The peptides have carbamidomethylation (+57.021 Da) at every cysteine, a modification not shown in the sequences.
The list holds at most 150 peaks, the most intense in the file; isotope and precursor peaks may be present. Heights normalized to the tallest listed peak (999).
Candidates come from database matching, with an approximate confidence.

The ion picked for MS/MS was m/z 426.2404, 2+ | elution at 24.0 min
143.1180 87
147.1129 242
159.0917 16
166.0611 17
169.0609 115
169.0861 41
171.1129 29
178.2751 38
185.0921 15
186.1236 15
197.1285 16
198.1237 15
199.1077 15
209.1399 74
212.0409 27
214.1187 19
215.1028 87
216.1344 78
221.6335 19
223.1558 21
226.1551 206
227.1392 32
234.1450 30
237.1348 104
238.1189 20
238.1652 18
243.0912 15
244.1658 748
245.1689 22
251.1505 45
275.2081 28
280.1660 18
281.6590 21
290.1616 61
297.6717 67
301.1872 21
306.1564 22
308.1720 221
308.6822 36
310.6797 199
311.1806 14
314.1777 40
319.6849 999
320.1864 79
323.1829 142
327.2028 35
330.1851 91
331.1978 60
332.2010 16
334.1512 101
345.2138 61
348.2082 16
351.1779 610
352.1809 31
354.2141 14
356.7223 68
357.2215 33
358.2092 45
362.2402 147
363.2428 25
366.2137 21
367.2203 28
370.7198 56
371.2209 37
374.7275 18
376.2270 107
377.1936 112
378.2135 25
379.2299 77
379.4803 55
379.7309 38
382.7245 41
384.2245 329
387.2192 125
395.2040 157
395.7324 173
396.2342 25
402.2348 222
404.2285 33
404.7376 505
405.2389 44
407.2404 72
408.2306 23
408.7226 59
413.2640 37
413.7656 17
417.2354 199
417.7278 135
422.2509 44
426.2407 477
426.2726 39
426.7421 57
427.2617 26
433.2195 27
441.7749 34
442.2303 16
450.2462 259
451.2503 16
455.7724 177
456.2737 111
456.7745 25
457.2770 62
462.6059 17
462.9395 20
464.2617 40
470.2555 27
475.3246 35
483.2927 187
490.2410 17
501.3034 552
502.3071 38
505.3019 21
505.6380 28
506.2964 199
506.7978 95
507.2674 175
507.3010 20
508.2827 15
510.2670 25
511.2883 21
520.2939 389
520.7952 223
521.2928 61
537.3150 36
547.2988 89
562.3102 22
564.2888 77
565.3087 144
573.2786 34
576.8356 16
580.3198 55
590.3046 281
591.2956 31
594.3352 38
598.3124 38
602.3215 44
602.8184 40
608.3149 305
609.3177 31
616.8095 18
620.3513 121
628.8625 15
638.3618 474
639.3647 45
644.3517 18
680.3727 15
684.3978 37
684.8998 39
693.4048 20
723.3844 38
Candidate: [Carbamyl]-GLHVGTPK, 0.90
Theoretical neutral mass: 850.4661 Da; Intensity explained: 58%; Cleavages seen: 7 of 7; Order taken from the database: none
Annotated peaks: 319.6849 y6^2, 244.1658 y2, 351.1779 b3, 501.3034 y5, 426.2407 precursor^2, 638.3618 y6, 384.2245 y4-18, 608.3149 b6, 590.3046 b6-18, 450.2462 b4, 147.1129 y1, 402.2348 y4, 226.1551 y2-18, 310.6797 y6-18^2, 417.2354 precursor-18^2, 483.2927 y5-18, 507.2674 b5, 395.2040 internal HVGT, 323.1829 a3, 417.7278 precursor-17^2, 620.3513 y6-18, 376.2270 y7^2, 237.1348 internal HV, 320.1864 y6^2 M+1, 209.1399 internal HV-28, 407.2404 internal LHVG, 345.2138 y3, 426.7421 precursor^2 M+1, 580.3198 a6, 639.3647 y6 M+1, 251.1505 internal LH, 422.2509 a4, 502.3071 y5 M+1, 327.2028 y3-18, 227.1392 y2-17, 609.3177 b6 M+1, 352.1809 b3 M+1, 171.1129 internal TP-28, 367.2203 y7-18^2, 245.1689 y2 M+1, 223.1558 internal LH-28, 214.1187 b2, 451.2503 b4 M+1, 199.1077 internal TP, 186.1236 a2, 311.1806 y6-18^2 M+1

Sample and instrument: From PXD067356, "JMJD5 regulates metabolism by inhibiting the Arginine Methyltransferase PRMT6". The study's record names Homo sapiens and Mus musculus. Conditions of this sample: genotype: JMJD5 catalytically dead mutant. The proteins were cleaved with trypsin. Instrument and fragmentation method: Orbitrap Fusion Lumos, HCD.